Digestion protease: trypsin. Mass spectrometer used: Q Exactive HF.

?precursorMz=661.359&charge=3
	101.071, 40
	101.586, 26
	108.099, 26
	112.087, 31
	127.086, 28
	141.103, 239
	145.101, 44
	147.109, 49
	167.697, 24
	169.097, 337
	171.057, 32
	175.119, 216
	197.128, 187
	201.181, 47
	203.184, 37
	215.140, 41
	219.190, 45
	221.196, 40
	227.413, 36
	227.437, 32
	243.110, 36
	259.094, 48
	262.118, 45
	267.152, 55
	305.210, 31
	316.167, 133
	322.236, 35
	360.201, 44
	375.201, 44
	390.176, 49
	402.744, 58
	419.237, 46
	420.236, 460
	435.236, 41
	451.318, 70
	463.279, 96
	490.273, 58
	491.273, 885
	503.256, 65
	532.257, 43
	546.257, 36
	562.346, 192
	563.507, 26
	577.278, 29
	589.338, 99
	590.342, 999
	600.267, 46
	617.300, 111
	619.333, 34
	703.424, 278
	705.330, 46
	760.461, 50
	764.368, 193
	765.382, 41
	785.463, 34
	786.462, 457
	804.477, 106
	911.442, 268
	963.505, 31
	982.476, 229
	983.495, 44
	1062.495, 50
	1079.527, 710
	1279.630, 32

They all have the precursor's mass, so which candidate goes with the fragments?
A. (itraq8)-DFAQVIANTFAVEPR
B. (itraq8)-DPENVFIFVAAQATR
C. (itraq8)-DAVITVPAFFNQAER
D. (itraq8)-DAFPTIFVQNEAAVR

C - (itraq8)-DAVITVPAFFNQAER.

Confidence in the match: confident
Ions assigned: 590.34 b3, 491.27 b2, 1079.53 y9, 420.24 b1, 786.46 b5-18, 169.10 internal PA, 703.42 b4, 911.44 y7, 141.10 internal PA-28, 982.48 y8, 175.12 y1, 764.37 y6, 562.35 a3, 197.13 internal VP, 316.17 internal PAF, 617.30 y5, 804.48 b5, 463.28 a2, 503.26 y4, 1062.50 y9-17, 390.18 internal FNQ, 600.27 y5-17, 705.33 internal PAFFNQ, 262.12 internal FN, 375.20 y3, 215.14 internal IT, 101.07 imm. Q, 243.11 internal NQ, 1279.63 y11, 112.09 imm. R-17, 305.21 tag ion, 577.28 internal PAFFN